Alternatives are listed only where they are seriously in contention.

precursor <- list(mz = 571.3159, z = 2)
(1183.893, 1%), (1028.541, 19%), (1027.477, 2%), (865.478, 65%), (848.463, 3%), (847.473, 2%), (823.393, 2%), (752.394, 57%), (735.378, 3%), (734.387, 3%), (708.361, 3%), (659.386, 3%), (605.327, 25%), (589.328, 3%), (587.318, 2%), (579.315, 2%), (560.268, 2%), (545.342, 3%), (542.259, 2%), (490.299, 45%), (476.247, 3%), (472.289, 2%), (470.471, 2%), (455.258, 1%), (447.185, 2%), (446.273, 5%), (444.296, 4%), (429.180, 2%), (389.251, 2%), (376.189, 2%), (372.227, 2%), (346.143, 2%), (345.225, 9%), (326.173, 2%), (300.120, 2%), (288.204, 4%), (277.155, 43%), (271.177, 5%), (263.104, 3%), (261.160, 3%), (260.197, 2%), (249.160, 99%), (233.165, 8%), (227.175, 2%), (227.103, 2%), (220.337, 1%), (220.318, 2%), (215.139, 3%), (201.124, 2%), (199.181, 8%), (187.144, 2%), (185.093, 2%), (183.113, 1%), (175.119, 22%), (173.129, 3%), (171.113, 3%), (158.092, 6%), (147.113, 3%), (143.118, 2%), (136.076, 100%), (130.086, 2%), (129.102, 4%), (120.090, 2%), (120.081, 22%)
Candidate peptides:
1. IYIFDTTLR | almost certain
Modified residues: none
Formula: C54H84N12O15
Theoretical neutral mass: 1140.6179 Da
Precursor mass error: -0.6 ppm
Matched intensity: 85%
Bond coverage: 8 of 8
Precursor neutral mass: 1140.617 Da
Explained peaks:
(1183.893, 1%) [?], (1028.541, 19%) [y8], (1027.477, 2%) [?], (865.478, 65%) [y7], (848.463, 3%) [?], (847.473, 2%) [y7-H2O], (823.393, 2%) [?], (752.394, 57%) [y6], (735.378, 3%) [b6-H2O], (734.387, 3%) [y6-H2O], (708.361, 3%) [?], (659.386, 3%) [?], (605.327, 25%) [y5], (589.328, 3%) [?], (587.318, 2%) [y5-H2O], (579.315, 2%) [?], (560.268, 2%) [?], (545.342, 3%) [?], (542.259, 2%) [?], (490.299, 45%) [y4], (476.247, 3%) [?], (472.289, 2%) [y4-H2O], (470.471, 2%) [?], (455.258, 1%) [?], (447.185, 2%) [?], (446.273, 5%) [?], (444.296, 4%) [?], (429.180, 2%) [?], (389.251, 2%) [y3], (376.189, 2%) [int(IFD)], (372.227, 2%) [b3-H2O], (346.143, 2%) [?], (345.225, 9%) [?], (326.173, 2%) [?], (300.120, 2%) [?], (288.204, 4%) [y2], (277.155, 43%) [b2], (271.177, 5%) [y2-NH3], (263.104, 3%) [int(FD)], (261.160, 3%) [int(IF)], (260.197, 2%) [?], (249.160, 99%) [a2], (233.165, 8%) [int(IF-CO)], (227.175, 2%) [?], (227.103, 2%) [?], (220.337, 1%) [?], (220.318, 2%) [?], (215.139, 3%) [int(TL)], (201.124, 2%) [?], (199.181, 8%) [?], (187.144, 2%) [int(TL-CO)], (185.093, 2%) [?], (183.113, 1%) [?], (175.119, 22%) [y1], (173.129, 3%) [?], (171.113, 3%) [?], (158.092, 6%) [y1-NH3], (147.113, 3%) [?], (143.118, 2%) [?], (136.076, 100%) [immonium Y], (130.086, 2%) [?], (129.102, 4%) [?], (120.090, 2%) [?], (120.081, 22%) [immonium F]

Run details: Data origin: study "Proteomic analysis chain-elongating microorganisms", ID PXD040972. Cell pellets lysed by bead beating in TEAB/NaDOC/B-PER, TCA precipitation, reduction, alkylation, trypsin digestion, HLB SPE; nanoLC C18 (EASY-nLC 1200) with Q Exactive Plus Orbitrap, DDA top 10, label-free quantification. Recorded for this sample: organism: Clostridium kluyveri-dominated enrichment culture; material: cell pellet; medium: mineral medium. Protein cleavage by trypsin. Fragmentation was done with HCD.